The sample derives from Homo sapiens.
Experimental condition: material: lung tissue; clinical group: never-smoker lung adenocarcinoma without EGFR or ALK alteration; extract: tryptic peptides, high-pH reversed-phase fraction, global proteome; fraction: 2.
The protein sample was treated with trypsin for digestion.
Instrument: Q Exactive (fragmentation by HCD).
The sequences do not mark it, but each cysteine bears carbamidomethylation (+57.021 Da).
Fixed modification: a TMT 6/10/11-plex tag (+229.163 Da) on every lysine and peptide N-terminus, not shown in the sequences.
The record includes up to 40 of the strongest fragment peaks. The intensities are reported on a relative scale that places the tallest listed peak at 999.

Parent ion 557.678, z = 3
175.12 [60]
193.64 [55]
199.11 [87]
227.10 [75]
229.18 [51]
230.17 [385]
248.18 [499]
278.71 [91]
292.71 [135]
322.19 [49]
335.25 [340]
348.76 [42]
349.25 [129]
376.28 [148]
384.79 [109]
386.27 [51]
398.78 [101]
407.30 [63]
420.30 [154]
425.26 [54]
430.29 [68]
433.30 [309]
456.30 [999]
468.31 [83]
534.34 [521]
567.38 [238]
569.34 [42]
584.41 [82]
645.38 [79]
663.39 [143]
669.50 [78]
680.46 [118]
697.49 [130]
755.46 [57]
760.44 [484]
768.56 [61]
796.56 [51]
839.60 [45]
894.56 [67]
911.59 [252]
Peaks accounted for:
y1	376.28
y2	433.30
y3	534.34
y4	663.39
y5	760.44
b1	386.27
b1(2+)	193.64
b3	584.41
b3(2+)	292.71
b4	697.49
b4(2+)	349.25
b5	796.56
b5(2+)	398.78
b6	911.59
b6(2+)	456.30
b8(2+)	569.34
y4-H2O	645.38
b2-NH3	468.31
b3-NH3	567.38
b4-NH3	680.46
b6-NH3	894.56
a4	669.50
a5	768.56
internal PE-CO	199.11
internal PE	227.10
tag ion	230.17
Ranking:
  RVVIVDPETGK (99%)
Mods: only the fixed ones; Calculated mass: 1670.0133 Da; Matched intensity: 74%; Cleavages seen: 9 of 10; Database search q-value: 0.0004; Protein: Plectin (PLEC, Q15149); Protein positions: 4277-4287; Precursor neutral mass: 1670.012 Da